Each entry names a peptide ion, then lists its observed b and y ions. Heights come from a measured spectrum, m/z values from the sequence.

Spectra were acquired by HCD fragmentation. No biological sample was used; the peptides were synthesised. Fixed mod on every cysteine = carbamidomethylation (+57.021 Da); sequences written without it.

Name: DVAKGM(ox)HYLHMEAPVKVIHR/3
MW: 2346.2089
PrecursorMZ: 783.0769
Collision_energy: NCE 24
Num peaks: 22
175.119 22 y(1)
215.103 9 b(2)
424.777 26 y(7)^2
460.295 54 y(8)^2
524.330 10 y(4)
584.782 26 b(10)^2
618.292 13 b(6)
650.302 40 b(11)^2
658.866 40 y(11)^2
714.824 53 b(12)^2
750.342 88 b(13)^2
796.940 15 y(13)^2
848.547 73 y(7)
865.470 22 y(14)^2
912.450 17 b(16)^2
919.584 31 y(8)
967.498 100 y(16)^2
1031.546 25 y(17)^2
1048.626 18 y(9)
1067.064 16 y(18)^2
1087.056 18 b(19)^2
1179.667 15 y(10)

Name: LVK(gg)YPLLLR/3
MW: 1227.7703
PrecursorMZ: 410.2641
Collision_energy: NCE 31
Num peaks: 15
175.119 30 y(1)
201.147 1 y(3)^2
213.160 11 b(2)
228.152 3 b(3)^2
288.203 28 y(2)
306.216 12 y(5)^2
309.684 1 b(4)^2
401.287 100 y(3)
455.298 11 b(3)
514.371 41 y(4)
611.424 78 y(5)
618.361 16 b(4)
715.414 2 b(5)
774.487 14 y(6)
828.498 1 b(6)

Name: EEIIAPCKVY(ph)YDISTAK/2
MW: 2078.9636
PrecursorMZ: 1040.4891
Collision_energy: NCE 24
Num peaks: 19
147.113 7 y(1)
218.150 6 y(2)
259.092 6 b(2)
319.198 12 y(3)
372.177 30 b(3)
406.230 23 y(4)
485.261 19 b(4)
519.314 43 y(5)
556.298 28 b(5)
762.844 94 y(12)^2
781.336 14 b(12)^2
798.362 100 y(13)^2
854.904 24 y(14)^2
911.446 29 y(15)^2
967.436 5 b(16)^2
1524.680 57 y(12)
1561.664 11 b(12)
1595.718 14 y(13)
1674.749 4 b(13)

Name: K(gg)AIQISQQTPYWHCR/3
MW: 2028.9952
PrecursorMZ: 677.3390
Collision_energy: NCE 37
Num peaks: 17
175.119 12 y(1)
236.608 2 y(3)^2
314.182 10 b(2)
335.150 12 y(2)
427.266 19 b(3)
459.706 12 y(6)^2
472.209 22 y(3)
555.325 15 b(4)
658.288 24 y(4)
668.409 9 b(5)
755.441 6 b(6)
821.351 20 y(5)
918.404 100 y(6)
1019.452 16 y(7)
1147.510 11 y(8)
1275.569 5 y(9)
1362.601 9 y(10)

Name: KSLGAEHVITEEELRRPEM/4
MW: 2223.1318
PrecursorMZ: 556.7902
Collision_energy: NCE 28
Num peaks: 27
150.058 3 y(1)
216.134 1 b(2)
362.193 33 b(7)^2
401.224 22 y(6)^2
411.727 14 b(8)^2
465.745 4 y(7)^2
468.269 3 b(9)^2
530.266 12 y(8)^2
546.947 17 y(13)^3
583.314 1 b(11)^2
586.320 10 b(6)
589.961 3 y(14)^3
594.788 1 y(9)^2
613.640 3 y(15)^3
632.648 32 y(16)^3
645.311 36 y(10)^2
647.836 1 b(12)^2
670.342 35 y(17)^3
688.356 1 y(5)
699.353 100 y(18)^3
701.853 93 y(11)^2
712.357 4 b(13)^2
723.378 14 b(7)
751.388 42 y(12)^2
819.917 9 y(13)^2
919.957 1 y(15)^2
948.468 14 y(16)^2

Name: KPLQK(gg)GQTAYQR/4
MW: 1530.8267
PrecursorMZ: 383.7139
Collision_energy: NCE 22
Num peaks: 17
175.119 6 y(1)
226.155 8 b(2)
233.624 8 y(3)^2
303.178 23 y(2)
332.526 5 b(8)^3
339.239 6 b(3)
355.221 4 b(5)^2
383.732 5 b(6)^2
447.761 7 b(7)^2
466.241 100 y(3)
498.285 21 b(8)^2
533.275 2 y(8)^2
533.804 7 b(9)^2
537.278 11 y(4)
638.326 5 y(5)
709.436 2 b(5)
766.457 2 b(6)